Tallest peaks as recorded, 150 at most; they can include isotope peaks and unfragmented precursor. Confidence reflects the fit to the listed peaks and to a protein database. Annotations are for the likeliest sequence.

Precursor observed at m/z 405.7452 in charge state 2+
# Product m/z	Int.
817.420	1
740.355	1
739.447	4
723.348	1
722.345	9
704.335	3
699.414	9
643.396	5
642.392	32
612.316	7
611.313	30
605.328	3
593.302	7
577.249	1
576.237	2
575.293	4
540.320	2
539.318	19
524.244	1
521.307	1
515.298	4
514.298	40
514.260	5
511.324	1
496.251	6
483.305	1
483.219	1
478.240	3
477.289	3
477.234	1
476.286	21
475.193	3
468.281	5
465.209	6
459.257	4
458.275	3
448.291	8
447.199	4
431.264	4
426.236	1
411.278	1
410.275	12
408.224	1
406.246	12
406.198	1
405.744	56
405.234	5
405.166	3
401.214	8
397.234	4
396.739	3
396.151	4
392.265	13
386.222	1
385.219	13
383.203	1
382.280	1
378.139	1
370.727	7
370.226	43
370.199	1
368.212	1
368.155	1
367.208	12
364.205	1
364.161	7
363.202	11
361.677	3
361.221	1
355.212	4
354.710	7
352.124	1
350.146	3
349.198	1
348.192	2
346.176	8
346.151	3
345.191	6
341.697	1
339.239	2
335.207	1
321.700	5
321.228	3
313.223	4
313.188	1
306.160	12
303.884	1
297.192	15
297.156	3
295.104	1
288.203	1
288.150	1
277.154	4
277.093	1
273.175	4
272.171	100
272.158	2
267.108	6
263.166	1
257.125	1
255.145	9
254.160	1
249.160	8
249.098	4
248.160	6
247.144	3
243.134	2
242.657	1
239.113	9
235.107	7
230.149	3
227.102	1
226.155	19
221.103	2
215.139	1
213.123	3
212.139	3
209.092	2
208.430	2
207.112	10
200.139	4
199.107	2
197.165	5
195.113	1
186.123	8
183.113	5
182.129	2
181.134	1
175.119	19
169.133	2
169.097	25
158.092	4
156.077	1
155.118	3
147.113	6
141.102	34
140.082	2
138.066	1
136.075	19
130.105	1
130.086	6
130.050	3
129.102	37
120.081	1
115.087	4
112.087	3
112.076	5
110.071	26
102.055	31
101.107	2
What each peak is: 175.119 [y1 +R] | 272.171 [y2 +P] | 401.214 [y3 +E] | 514.298 [y4 +L] | 341.697 [y6 2+ +PA] | 226.155 [b2 +KP] | 297.192 [b3 +A] | 410.275 [b4 +L] | 539.318 [b5 +E] | 158.092 [y1-NH3] | 254.160 [y2-H2O] | 255.145 [y2-NH3] | 383.203 [y3-H2O] | 392.265 [b4-H2O] | 521.307 [b5-H2O] | 101.107 [a1] | 382.280 [a4] | 511.324 [a5] | 396.739 [prec-H2O 2+] | 397.234 [prec-NH3 2+] | 405.744 [prec 2+] | 102.055 [immonium E] | 112.087 [immonium R-NH3] | 273.175 [y2 isotope] | 406.246 [prec 2+ isotope] | 411.278 [b4 isotope] | 515.298 [y4 isotope] | 540.320 [b5 isotope]
Best candidate: KPALEPR
Probability: 0.95
Chemical formula: C36H63N11O10
Precursor error: -0.1 ppm
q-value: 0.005
Taxon: Homo sapiens
Precursor neutral mass: 809.476 Da
Cleavage: one end was not made by the enzyme

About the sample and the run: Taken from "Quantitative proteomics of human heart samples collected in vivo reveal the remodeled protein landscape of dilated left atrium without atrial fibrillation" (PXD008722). Sample origin: Homo sapiens. Recorded for this sample: material: right atrium biopsy; clinical group: mitral valve regurgitation; fraction: 3. Proteins were proteolysed with trypsin. MS instrument: Q Exactive | fragmentation: HCD.